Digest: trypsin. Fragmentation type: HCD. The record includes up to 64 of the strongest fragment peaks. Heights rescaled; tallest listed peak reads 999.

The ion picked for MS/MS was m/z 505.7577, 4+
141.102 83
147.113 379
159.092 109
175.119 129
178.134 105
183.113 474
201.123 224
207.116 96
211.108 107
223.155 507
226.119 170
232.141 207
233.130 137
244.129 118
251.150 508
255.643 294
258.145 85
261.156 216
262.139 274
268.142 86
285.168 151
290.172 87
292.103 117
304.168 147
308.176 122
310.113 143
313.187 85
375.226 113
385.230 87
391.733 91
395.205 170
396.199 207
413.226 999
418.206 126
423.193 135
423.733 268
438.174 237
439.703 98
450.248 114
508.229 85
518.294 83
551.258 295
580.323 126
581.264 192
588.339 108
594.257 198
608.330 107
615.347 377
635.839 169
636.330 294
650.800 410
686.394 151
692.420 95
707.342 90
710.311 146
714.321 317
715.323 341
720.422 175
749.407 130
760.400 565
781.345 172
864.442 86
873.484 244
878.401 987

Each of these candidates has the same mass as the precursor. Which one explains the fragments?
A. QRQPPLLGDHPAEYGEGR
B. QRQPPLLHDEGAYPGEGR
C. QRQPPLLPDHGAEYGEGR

Candidate A: QRQPPLLGDHPAEYGEGR. Matched b and y fragment ions: 18 for A, 13 for B and 15 for C.

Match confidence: 0.99
Peak assignments: 175.119: y1+, 207.116: b3++, 232.141: y2+, 255.643: b4++, 268.142: b2-NH3+, 285.168: b2+, 304.168: b5++, 310.113: int. GDH, 385.230: a3+, 396.199: b3-NH3+, 413.226: b3+, 418.206: y4+, 439.703: y8++, 508.229: y9++, 581.264: y5+, 594.257: y11++, 650.800: y12++, 692.420: a6+, 707.342: y13++, 710.311: y6+, 720.422: b6+, 781.345: y7+, 878.401: y8+